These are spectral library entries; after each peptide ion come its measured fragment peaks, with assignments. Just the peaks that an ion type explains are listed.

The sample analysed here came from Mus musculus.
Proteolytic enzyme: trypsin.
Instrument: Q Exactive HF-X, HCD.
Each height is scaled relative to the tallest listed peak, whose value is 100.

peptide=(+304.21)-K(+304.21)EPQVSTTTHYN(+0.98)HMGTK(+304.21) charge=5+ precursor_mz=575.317
110.072(100) "Imm-H"
136.076(73) "Imm-Y"
226.119(20) "internal PQ"
305.215(22) "intact tag"
369.263(21) "b1^2"
433.784(100) "b2^2"
451.321(39) "y1"
482.310(18) "b3^2"
546.340(86) "b4^2"
552.369(15) "y2"
595.875(18) "b5^2"
609.390(59) "y3"
666.026(18) "b12^3"
740.431(19) "y4"
877.490(16) "y5"
992.516(15) "y6"
How sure: 0.98

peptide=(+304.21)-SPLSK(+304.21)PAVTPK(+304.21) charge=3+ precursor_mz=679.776
305.217(20) "intact tag"
392.251(42) "b1"
451.325(32) "y1"
548.378(100) "y2"
561.368(28) "b5^2"
602.389(14) "b3"
631.416(10) "y3-H2O"
645.413(21) "b7^2"
649.427(33) "y3"
689.422(12) "b4"
694.949(15) "b8^2"
730.485(13) "y4-H2O"
745.472(12) "b9^2"
748.496(9) "y4"
823.536(15) "y10^2"
916.587(49) "y6"
How sure: 0.99

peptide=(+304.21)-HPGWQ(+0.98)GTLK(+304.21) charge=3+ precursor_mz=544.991
110.073(32) "Imm-H"
155.083(13) "internal PG"
159.093(52) "Imm-W"
221.642(7) "b1^2"
244.110(6) "internal GW"
270.169(6) "b2^2"
298.680(26) "b3^2"
305.217(22) "intact tag"
341.164(11) "internal PGW"
391.721(8) "b4^2"
414.283(40) "a1"
442.277(100) "b1"
451.324(48) "y1"
456.242(9) "b5^2"
470.207(8) "internal PGWQ(+0.98)"
484.753(8) "b6^2"
526.271(7) "b7-H2O^2"
564.409(22) "y2"
596.352(16) "b3"
665.457(6) "y3"
722.480(22) "y4"
851.520(8) "y5"
How sure: 0.99

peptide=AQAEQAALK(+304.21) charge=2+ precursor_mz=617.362
172.108(8) "a2"
183.077(30) "b2-NH3"
200.103(98) "b2"
201.087(17) "internal AE"
240.098(11) "internal EQ-H2O"
254.114(8) "b3-NH3"
258.109(10) "internal EQ"
271.141(44) "b3"
305.215(11) "intact tag"
311.136(21) "internal QAE-H2O"
329.146(26) "internal QAE"
382.173(11) "b4-H2O"
383.157(6) "b4-NH3"
400.184(19) "b4"
451.321(100) "y1"
511.216(8) "b5-NH3"
564.405(64) "y2"
635.443(65) "y3"
706.480(43) "y4"
817.511(12) "y5-NH3"
834.537(18) "y5"
1034.617(6) "y7"
How sure: 0.99

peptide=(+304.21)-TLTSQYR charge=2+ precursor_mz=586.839
112.088(7) "Imm-R-NH3"
136.077(100) "Imm-Y"
158.093(9) "y1-NH3"
175.120(35) "y1"
305.217(6) "intact tag"
321.157(8) "y2-NH3"
406.268(6) "b1"
519.353(5) "b2"
620.402(6) "b3"
707.432(4) "b4"
767.414(4) "y6"
835.494(6) "b5"
How sure: 0.98